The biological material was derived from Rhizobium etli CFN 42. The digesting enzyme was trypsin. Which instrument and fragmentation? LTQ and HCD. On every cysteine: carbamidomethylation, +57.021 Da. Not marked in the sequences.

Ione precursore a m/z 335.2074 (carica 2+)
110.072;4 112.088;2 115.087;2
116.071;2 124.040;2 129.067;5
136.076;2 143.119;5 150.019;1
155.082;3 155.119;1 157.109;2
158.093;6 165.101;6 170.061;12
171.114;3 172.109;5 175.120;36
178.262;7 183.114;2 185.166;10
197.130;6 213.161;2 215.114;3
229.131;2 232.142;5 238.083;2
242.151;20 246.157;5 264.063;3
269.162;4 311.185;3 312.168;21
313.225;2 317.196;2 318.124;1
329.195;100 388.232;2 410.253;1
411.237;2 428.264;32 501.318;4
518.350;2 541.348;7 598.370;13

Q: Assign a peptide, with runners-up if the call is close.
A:
- AGLVPGR [high]

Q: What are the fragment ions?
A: 329.195: y3, 175.120: y1, 428.264: y4, 312.168: y3-NH3, 242.151: b3, 598.370: y6, 185.166: int. LV-CO, 541.348: y5, 158.093: y1-NH3, 197.130: int. VP, 232.142: y2, 143.119: int. GL-CO, 129.067: b2, 215.114: y2-NH3, 171.114: int. GL, 311.185: y3-H2O, 155.082: int. PG, 411.237: y4-NH3, 157.109: y1-H2O, 112.088: immonium R-NH3, 213.161: int. LV, 410.253: y4-H2O

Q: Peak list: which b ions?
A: b2 and b3.

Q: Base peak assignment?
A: m/z 329.195 is assigned as y3, that is, the last 3 residues (PGR), charge 1+.

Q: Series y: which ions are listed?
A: y1, y2, y3, y4, y5 and y6.